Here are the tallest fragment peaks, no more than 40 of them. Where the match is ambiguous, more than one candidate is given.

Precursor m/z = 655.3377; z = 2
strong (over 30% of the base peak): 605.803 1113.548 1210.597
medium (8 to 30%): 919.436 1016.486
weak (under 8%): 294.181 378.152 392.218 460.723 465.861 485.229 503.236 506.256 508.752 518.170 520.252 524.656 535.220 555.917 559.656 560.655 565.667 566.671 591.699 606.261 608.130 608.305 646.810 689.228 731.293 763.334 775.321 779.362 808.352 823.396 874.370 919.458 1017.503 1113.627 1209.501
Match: VPPPPSQSQGTSK
Match probability: 0.90
Next best: none
Modified residues: none; Theoretical neutral mass: 1308.6674 Da; Share of listed intensity explained: 72%; Cleavages seen: 5 of 12; Protein: Poly(ADP-ribose) polymerase family member 12 (PARP12, E1B7S1); Position in protein: 244-256; Organism: Bos taurus; Order not fixed by the main ion series: P5-Q9, G10-K13
Peak annotations: 294.181 -> b3; 392.218 -> y4; 503.236 -> y5-NH3; 508.752 -> y10++; 605.803 -> y12++; 919.458 -> y9; 1016.486 -> y10; 1113.548 -> y11; 1210.597 -> y12

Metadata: The analysed material came from Bos taurus. Experimental condition: material: pool of 4 embryos; time: 4-6 cell stage. Protein digestion was performed with trypsin. The experiment used timsTOF as its mass spectrometer.